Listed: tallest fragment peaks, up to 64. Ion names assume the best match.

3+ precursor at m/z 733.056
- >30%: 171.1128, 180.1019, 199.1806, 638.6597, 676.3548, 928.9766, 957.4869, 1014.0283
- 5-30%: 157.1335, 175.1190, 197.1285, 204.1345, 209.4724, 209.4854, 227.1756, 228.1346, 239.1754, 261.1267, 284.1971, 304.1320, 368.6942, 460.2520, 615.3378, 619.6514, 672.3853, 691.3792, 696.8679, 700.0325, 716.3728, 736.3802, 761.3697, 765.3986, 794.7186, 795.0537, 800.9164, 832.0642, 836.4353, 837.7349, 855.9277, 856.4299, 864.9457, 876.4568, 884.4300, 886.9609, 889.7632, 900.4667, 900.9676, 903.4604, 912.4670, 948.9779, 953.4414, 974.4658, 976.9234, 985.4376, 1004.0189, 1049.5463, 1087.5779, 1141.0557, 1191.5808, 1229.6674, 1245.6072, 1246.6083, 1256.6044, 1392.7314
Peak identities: 204.13 [y2], 691.38 [y6], 903.46 [y8], 1229.67 [y11], 615.34 [y11 2+], 1392.73 [y12], 696.87 [y12 2+], 765.40 [y13 2+], 800.92 [y14 2+], 864.95 [y15 2+], 900.47 [y16 2+], 928.98 [y17 2+], 957.49 [y18 2+], 638.66 [y18 3+], 1014.03 [y19 2+], 676.35 [y19 3+], 1049.55 [y20 2+], 700.03 [y20 3+], 171.11 [b2], 284.20 [b3], 856.43 [y15-NH3 2+], 948.98 [y18-NH3 2+], 228.13 [internal LGG], 900.97 [y16 2+ isotope]
Possible identities:
#1 VALGGAQAHYGIRPDLTC[Carbamidomethyl]LGK, probability 99%
Calculated mass: 2196.1474 Da; Intensity explained: 54%; Cleavages seen: 13 of 20; From protein: Glutamate-1-semialdehyde 2,1-aminomutase (hemL, Q0KDN9); Precursor neutral mass: 2196.146 Da; Stretches of unproven order: G11-R13, P14-D15, L16-L19, G20-K21

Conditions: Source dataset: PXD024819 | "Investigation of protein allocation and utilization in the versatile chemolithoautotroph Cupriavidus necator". Species sampled: Cupriavidus necator H16. The sample: strain: H16 (DSM 428); genome: GCA_000009285.2; material: whole cells; setting: chemostat steady state; medium: minimal medium, ammonium limitation (fructose carbon source); dilution rate: 0.25 per hour. The sample was digested using trypsin. Which instrument and fragmentation? Q Exactive HF and HCD.